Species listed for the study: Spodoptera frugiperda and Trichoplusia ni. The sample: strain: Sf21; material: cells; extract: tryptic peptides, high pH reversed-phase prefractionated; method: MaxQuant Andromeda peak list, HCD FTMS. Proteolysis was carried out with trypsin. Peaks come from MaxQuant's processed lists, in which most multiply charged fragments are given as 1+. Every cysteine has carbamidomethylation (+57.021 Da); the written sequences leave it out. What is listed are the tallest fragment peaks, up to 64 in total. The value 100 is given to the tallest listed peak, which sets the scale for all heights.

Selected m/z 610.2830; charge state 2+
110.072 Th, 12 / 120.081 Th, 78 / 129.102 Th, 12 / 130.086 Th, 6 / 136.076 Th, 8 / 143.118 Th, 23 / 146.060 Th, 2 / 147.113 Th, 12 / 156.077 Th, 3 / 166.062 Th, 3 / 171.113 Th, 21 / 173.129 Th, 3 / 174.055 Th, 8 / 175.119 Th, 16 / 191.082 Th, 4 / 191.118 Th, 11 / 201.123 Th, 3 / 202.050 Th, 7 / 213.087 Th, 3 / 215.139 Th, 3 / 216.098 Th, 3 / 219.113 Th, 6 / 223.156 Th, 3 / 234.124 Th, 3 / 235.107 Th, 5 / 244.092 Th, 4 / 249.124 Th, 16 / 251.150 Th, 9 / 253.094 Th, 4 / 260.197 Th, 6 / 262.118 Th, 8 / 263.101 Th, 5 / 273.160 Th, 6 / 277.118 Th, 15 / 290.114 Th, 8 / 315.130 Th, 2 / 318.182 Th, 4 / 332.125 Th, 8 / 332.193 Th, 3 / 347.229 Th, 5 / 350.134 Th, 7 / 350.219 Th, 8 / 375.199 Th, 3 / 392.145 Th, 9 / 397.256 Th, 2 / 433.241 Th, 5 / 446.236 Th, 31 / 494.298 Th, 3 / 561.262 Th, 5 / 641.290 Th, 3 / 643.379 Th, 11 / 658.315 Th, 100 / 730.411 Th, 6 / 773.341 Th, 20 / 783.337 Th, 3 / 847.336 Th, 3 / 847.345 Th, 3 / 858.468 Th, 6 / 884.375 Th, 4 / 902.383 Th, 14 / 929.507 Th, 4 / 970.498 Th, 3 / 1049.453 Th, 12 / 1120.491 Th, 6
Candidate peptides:
1) VAFEDPDAAER	firm
Chemical formula: C52H78N14O20
Monoisotopic mass: 1218.5517 Da
Precursor error: -0.2 ppm
Intensity explained: 63%
Bond coverage: 9 of 10
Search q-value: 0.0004
Neutral mass: 1218.551 Da
Peptide ends: one end was not made by the enzyme
Stretches of unproven order: A9-E10
Peak annotations:
m/z 120.081: immonium F
m/z 143.118: a2
m/z 171.113: b2
m/z 175.119: y1
m/z 191.118: internal AF-CO
m/z 213.087: internal DP
m/z 219.113: internal AF
m/z 249.124: internal FE-CO
m/z 277.118: internal FE
m/z 318.182: b3
m/z 375.199: y3
m/z 392.145: internal FED
m/z 446.236: y4
m/z 561.262: y5
m/z 641.290: b6-H2O
m/z 658.315: y6
m/z 773.341: y7
m/z 884.375: y8-H2O
m/z 902.383: y8
m/z 1049.453: y9
m/z 1120.491: y10